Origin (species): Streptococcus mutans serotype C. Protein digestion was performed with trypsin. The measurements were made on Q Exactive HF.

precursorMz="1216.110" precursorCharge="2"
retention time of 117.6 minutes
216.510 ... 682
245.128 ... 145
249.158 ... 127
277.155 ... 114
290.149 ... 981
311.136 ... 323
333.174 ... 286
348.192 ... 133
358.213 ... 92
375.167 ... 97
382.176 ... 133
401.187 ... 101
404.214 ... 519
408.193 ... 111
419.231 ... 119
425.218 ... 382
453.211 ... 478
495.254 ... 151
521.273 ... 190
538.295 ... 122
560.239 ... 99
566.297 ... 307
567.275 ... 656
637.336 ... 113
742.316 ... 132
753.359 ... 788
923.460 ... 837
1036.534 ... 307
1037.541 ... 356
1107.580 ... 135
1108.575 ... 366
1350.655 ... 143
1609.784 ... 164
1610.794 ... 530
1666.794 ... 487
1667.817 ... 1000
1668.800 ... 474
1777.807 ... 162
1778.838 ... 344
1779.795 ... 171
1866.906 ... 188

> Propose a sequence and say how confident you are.
AAFYLAQGPYNQALGLWYAGEK (99%)

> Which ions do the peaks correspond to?
b(3) at 290.149, y(8) at 923.460, y(6) at 753.359, y(5) at 567.275, y(4) at 404.214, y(15) at 1666.794, b(4) at 453.211, a(4) at 425.218, y(9) isotope at 1037.541, int FY at 311.136, b(5) at 566.297, y(9) at 1036.534, y(3) at 333.174, y(14) at 1609.784, y(10) at 1107.580, int YLA at 348.192, int AFY at 382.176, int YL-CO at 249.158, int YL at 277.155, b(6) at 637.336, int PYN at 375.167

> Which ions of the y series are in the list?
y3, y4, y5, y6, y8, y9, y10, y14 and y15.

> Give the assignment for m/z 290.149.
What appears at m/z 290.149 is b(3), namely the first 3 residues (AAF), charge 1+.